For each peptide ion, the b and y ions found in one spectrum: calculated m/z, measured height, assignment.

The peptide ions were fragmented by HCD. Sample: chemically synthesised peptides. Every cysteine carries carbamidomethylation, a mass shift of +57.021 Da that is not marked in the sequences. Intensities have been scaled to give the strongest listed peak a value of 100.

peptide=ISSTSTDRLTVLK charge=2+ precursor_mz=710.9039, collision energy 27
147.113 | 80 = y1
201.123 | 20 = b2
260.197 | 80 = y2
531.775 | 20 = b10^2
581.309 | 20 = b11^2
610.846 | 60 = y11^2
654.362 | 80 = y12^2
729.498 | 40 = y6
1032.605 | 20 = y9
1062.543 | 40 = b10
1161.611 | 100 = b11
1220.684 | 40 = y11
1274.695 | 80 = b12

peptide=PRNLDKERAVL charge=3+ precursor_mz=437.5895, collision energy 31
132.102 | 78 = y1
184.606 | 14 = b3^2
254.161 | 29 = b2
298.661 | 34 = b5^2
358.227 | 22 = y6^2
368.204 | 49 = b3
458.309 | 31 = y4
481.288 | 27 = b4
505.281 | 37 = b8^2
540.799 | 68 = b9^2
587.351 | 95 = y5
590.333 | 80 = b10^2
596.315 | 100 = b5
715.446 | 58 = y6
830.473 | 25 = y7

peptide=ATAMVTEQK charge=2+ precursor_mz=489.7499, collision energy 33
147.113 | 35 = y1
173.092 | 54 = b2
244.129 | 11 = b3
275.171 | 41 = y2
375.170 | 5 = b4
404.214 | 15 = y3
505.262 | 83 = y4
604.330 | 100 = y5
735.371 | 83 = y6
806.408 | 98 = y7
907.455 | 9 = y8

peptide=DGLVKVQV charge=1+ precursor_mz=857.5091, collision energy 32
246.145 | 9 = y2
286.140 | 82 = b3
385.208 | 66 = b4
473.308 | 49 = y4
513.303 | 14 = b5
572.377 | 7 = y5
612.372 | 100 = b6
740.430 | 24 = b7
742.482 | 6 = y7

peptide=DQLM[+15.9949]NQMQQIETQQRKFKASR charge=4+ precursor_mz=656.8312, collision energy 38
175.119 | 100 = y1
244.093 | 86 = b2
262.151 | 8 = y2
333.188 | 9 = y3
357.177 | 22 = b3
417.242 | 3 = y10^3
461.283 | 7 = y4
504.212 | 9 = b4
510.807 | 7 = y8^2
574.836 | 12 = y9^2
618.255 | 8 = b5
625.360 | 63 = y10^2
689.881 | 99 = y11^2
736.446 | 10 = y6
746.423 | 84 = y12^2
810.452 | 73 = y13^2
874.482 | 47 = y14^2
940.002 | 35 = y15^2
1004.031 | 6 = y16^2
1061.053 | 11 = y17^2

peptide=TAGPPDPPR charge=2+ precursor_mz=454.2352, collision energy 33
173.092 | 13 = b2
175.119 | 10 = y1
230.114 | 4 = b3
272.172 | 1 = y2
291.156 | 8 = y5^2
339.682 | 27 = y6^2
368.193 | 1 = y7^2
369.224 | 100 = y3
484.251 | 3 = y4
581.304 | 31 = y5
678.357 | 5 = y6
735.378 | 16 = y7
806.416 | 1 = y8

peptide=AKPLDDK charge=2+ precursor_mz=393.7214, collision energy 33
147.113 | 20 = y1
200.139 | 13 = b2
262.140 | 45 = y2
294.155 | 13 = y5^2
358.203 | 2 = y6^2
377.167 | 47 = y3
490.251 | 23 = y4
587.304 | 100 = y5

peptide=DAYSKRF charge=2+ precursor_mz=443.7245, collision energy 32
187.071 | 14 = b2
269.161 | 3 = y4^2
322.187 | 7 = y2
350.135 | 2 = b3
350.692 | 34 = y5^2
361.185 | 3 = b6^2
386.211 | 16 = y6^2
450.282 | 17 = y3
537.314 | 100 = y4
700.378 | 68 = y5
771.415 | 4 = y6

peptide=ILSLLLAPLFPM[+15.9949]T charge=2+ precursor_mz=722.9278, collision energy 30
120.066 | 1 = y1
227.175 | 9 = b2
267.101 | 6 = y2
314.207 | 14 = b3
364.154 | 100 = y3
427.292 | 15 = b4
511.222 | 11 = y4
540.376 | 11 = b5
721.359 | 21 = y6
724.497 | 5 = b7
792.396 | 8 = y7

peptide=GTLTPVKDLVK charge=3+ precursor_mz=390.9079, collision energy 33
147.113 | 47 = y1
159.076 | 20 = b2
246.181 | 12 = y2
301.697 | 1 = y5^2
351.231 | 2 = y6^2
359.265 | 15 = y3
373.208 | 1 = b4
399.758 | 100 = y7^2
450.282 | 22 = y8^2
474.292 | 27 = y4
602.387 | 48 = y5
701.456 | 29 = y6
798.508 | 46 = y7
899.556 | 3 = y8

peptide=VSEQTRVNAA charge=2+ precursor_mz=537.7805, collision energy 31
161.092 | 15 = y2
187.108 | 26 = b2
457.738 | 8 = b8^2
530.305 | 15 = y5
631.352 | 51 = y6
701.358 | 16 = b6
759.411 | 56 = y7
800.426 | 11 = b7
888.453 | 66 = y8
914.469 | 15 = b8
975.485 | 100 = y9

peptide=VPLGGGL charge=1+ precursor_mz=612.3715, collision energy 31
132.102 | 9 = y1
189.123 | 3 = y2
197.128 | 39 = b2
246.145 | 3 = y3
303.166 | 12 = y4
310.213 | 16 = b3
367.234 | 16 = b4
416.250 | 11 = y5
424.255 | 7 = b5
481.277 | 8 = b6
513.303 | 100 = y6

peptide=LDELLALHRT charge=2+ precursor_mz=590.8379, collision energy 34
229.118 | 63 = b2
276.167 | 14 = y2
299.177 | 3 = y5^2
355.719 | 8 = y6^2
358.161 | 90 = b3
412.261 | 5 = y7^2
413.226 | 33 = y3
471.245 | 23 = b4
476.782 | 6 = y8^2
526.310 | 40 = y4
531.309 | 3 = b9^2
534.296 | 8 = y9^2
584.329 | 3 = b5
597.347 | 100 = y5
655.366 | 2 = b6
710.431 | 82 = y6
823.515 | 27 = y7
952.557 | 19 = y8
1067.584 | 16 = y9